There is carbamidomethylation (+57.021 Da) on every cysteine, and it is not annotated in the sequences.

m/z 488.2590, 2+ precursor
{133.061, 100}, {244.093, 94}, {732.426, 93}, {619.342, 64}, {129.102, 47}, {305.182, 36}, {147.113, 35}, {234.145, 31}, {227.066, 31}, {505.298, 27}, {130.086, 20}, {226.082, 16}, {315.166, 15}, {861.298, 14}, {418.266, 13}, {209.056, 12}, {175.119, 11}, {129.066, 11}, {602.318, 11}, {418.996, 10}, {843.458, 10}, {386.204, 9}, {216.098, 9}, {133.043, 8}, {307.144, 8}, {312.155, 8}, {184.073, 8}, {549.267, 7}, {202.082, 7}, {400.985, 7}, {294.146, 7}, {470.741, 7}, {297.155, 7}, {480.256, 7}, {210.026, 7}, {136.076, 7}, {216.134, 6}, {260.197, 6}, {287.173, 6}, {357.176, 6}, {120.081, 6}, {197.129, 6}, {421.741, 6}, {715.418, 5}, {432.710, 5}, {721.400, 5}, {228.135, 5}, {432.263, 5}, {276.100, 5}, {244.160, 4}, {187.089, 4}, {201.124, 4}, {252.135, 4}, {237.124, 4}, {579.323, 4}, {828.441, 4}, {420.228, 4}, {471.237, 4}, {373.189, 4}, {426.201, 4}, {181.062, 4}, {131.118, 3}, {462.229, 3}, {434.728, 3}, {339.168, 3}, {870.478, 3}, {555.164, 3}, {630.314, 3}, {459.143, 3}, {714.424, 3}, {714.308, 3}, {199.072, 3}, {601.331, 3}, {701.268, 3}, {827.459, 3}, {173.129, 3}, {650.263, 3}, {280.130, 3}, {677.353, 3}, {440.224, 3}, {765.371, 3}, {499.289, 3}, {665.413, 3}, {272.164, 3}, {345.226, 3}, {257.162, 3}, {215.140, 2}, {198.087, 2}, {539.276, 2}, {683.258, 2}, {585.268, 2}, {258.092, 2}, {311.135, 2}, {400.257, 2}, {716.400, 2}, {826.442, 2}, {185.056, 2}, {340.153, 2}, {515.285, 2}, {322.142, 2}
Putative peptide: DQLNSLASK 99%
Modified residues: none
Formula: C40H70N12O16
Calculated mass: 974.5033 Da
Error: +0.2 ppm
Bonds covered: 7 of 8
Protein: C3/C5 convertase (si:ch1073-280e3.1, A0A8C4IF69)
Residues: 485-493
Protein's organism: Dicentrarchus labrax
Neutral mass: 974.503 Da
Fragment annotation: y1 +K (147.113), y2 +S (234.145), y3 +A (305.182), y4 +L (418.266), y5 +S (505.298), y6 +N (619.342), y7 +L (732.426), b2 +DQ (244.093), b3 +L (357.176), y1-H2O (129.102), y1-NH3 (130.086), y2-H2O (216.134), y3-H2O (287.173), y4-H2O (400.257), y4-NH3^2 (201.124), y6-H2O (601.331), y6-NH3 (602.318), y8-NH3 (843.458), y8-H2O^2 (421.741), b2-H2O (226.082), b2-NH3 (227.066), b3-H2O (339.168), b3-NH3 (340.153), a2 (216.098), internal NS-H2O (184.073), internal NS (202.082), internal LN (228.135), internal LNS-H2O (297.155), internal LNS (315.166), internal NSLA (386.204)

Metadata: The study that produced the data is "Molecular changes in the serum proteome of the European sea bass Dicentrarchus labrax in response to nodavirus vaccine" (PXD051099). The origin of the sample is Dicentrarchus labrax. The study characterises the serum proteome of European sea bass by shotgun proteomics and compares serum from fish vaccinated against red-spotted grouper nervous necrosis nodavirus (RGNNV) with serum from unvaccinated fish. Conditions of this sample: material: blood serum. Digestion: trypsin. The data come from Orbitrap Exploris 480.